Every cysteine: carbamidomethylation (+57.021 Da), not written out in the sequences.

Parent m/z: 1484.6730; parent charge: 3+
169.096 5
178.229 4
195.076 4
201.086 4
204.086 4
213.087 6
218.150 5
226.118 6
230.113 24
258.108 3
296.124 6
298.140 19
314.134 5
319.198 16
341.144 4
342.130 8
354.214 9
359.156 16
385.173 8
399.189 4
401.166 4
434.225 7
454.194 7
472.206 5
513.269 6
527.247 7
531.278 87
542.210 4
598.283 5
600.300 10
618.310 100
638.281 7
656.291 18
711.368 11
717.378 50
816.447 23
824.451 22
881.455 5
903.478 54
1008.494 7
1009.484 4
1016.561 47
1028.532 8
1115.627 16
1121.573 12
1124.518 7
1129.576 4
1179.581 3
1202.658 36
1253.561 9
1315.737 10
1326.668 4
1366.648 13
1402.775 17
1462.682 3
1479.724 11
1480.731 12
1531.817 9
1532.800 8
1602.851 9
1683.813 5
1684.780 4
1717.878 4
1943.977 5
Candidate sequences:
#1 TQEPAEPQKDELLGFTDQS(+79.97)FS(+79.97)PEDAESLSVLSVVSPDTAK	medium, 65%
#2 TQEPAEPQKDELLGFT(+79.97)DQSFS(+79.97)PEDAESLSVLSVVSPDTAK	very low, 25%
#3 TQEPAEPQKDELLGFT(+79.97)DQS(+79.97)FSPEDAESLSVLSVVSPDTAK	very low, 5%
Localization is not certain.
Source protein: Microtubule-associated protein 1A (Map1a, Q9QYR6) | Location: 1113-1152 | Observed mass: 4450.997 Da
What each peak is, taking the likeliest candidate: 218.150: y2, 319.198: y3, 434.225: y4, 531.278: y5, 618.310: y6, 717.378: y7, 816.447: y8, 903.478: y9, 1016.561: y10, 1115.627: y11, 1202.658: y12, 1315.737: y13, 1402.775: y14, 1531.817: y15, 1602.851: y16, 1717.878: y17, 1943.977: y19, 230.113: b2, 359.156: b3, 527.247: b5, 656.291: b6, 1009.484: b9, 1124.518: b10, 1253.561: b11, 1366.648: b12, 1479.724: b13, 1683.813: b15, 513.269: y5-H2O, 600.300: y6-H2O, 213.087: b2-NH3, 341.144: b3-H2O, 342.130: b3-NH3, 638.281: b6-H2O, 169.096: internal PA, 201.086: internal AE, 226.118: internal PQ, 258.108: internal QE, 296.124: internal PDT-H2O, 298.140: internal EPA, 314.134: internal PDT, 354.214: internal PQK, 385.173: internal PDTA, 399.189: internal VSPD, 401.166: internal SPDT, 542.210: internal PEDAE, 598.283: internal PQKDE, 711.368: internal PQKDEL, 1480.731: b13 iso1

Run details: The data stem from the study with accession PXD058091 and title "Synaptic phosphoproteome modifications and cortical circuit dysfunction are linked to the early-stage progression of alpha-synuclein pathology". The sample is from Mus musculus. Conditions of this sample: strain: C57; material: sensorimotor cortex homogenate; treatment: alpha-synuclein preformed fibrils; time: 3 months post-injection; extract: phosphopeptide enrichment (PolyMAC). Protein digestion was performed with trypsin. The fragmentation method was HCD, and the measurements were made on Orbitrap Fusion Lumos.